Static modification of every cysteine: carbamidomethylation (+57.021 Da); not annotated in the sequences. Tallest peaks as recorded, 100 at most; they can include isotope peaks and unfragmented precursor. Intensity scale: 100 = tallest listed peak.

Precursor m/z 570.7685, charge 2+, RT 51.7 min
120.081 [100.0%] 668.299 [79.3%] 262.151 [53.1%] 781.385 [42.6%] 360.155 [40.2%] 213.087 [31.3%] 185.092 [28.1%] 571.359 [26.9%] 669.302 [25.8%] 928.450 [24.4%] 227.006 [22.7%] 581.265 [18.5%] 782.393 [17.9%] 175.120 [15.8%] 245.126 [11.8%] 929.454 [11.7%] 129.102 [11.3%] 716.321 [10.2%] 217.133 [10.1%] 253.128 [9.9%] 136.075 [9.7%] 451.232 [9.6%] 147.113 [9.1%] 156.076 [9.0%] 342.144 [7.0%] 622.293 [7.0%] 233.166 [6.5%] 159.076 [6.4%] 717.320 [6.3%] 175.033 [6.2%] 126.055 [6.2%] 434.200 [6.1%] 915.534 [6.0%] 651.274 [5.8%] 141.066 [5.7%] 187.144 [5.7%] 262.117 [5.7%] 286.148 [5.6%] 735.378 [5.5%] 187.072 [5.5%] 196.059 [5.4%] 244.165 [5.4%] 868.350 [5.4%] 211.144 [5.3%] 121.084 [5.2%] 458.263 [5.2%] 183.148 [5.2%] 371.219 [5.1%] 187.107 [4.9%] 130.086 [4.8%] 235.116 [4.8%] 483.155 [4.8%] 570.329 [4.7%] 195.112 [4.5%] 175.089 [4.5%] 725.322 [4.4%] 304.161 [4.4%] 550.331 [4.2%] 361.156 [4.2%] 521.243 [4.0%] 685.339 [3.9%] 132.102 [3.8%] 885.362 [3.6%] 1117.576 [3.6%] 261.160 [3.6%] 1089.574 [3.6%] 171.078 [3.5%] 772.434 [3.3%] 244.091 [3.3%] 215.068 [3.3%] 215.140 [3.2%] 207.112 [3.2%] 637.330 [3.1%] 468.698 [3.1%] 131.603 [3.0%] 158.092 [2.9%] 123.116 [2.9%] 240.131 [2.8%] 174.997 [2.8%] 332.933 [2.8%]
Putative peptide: DPFLSFGDSR (0.99)
PTMs: none
Explained intensity: 61%
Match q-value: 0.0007
From protein: BCL11 transcription factor A (BCL11A, Q9H165)
Protein positions: 671-680
Organism: Homo sapiens
Identified fragments:
175.120	y1
262.151	y2
434.200	y4
581.265	y5
668.299	y6
781.385	y7
928.450	y8
213.087	b2
360.155	b3
158.092	y1-NH3
245.126	y2-NH3
651.274	y6-NH3
342.144	b3-H2O
185.092	a2
233.166	internal FL-CO
261.160	internal FL
120.081	imm(F)
121.084	imm(F) 13C
361.156	b3 13C
669.302	y6 13C
782.393	y7 13C
929.454	y8 13C

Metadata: The sample was prepared from Homo sapiens. Protein cleavage by trypsin. Precursors were fragmented using HCD; instrument: Orbitrap Exploris 480.